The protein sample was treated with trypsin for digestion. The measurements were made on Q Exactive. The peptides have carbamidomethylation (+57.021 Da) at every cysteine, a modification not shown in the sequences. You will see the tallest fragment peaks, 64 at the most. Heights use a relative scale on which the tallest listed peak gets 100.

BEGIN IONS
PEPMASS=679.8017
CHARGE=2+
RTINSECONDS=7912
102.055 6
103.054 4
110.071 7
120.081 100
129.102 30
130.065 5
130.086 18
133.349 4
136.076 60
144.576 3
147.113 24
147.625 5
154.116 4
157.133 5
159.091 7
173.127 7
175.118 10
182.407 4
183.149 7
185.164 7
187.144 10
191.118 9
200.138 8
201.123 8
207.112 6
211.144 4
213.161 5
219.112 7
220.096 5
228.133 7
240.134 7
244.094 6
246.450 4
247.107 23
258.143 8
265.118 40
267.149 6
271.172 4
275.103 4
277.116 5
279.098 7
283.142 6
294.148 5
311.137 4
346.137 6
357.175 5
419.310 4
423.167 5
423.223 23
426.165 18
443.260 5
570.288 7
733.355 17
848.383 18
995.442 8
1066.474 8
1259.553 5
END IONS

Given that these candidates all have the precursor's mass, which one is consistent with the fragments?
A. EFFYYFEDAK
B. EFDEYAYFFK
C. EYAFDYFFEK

C; EYAFDYFFEK.

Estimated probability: 0.99
Explained peaks:
ion	m/z
imm(F)	120.081
imm(Y)	136.076
a2	265.118
y1-H2O	129.102
y1	147.113
y3	423.223
internal-FDY	426.165
y6	848.383
y1-NH3	130.086
y5	733.355
internal-AF-CO	191.118
y8	1066.474
y2-H2O	258.143
y7	995.442
internal-AF	219.112
y4	570.288
internal-DY	279.098
a1	102.055
b3-H2O	346.137
internal-YF-CO	283.142
internal-FE	277.116
internal-YF	311.137
b2-H2O	275.103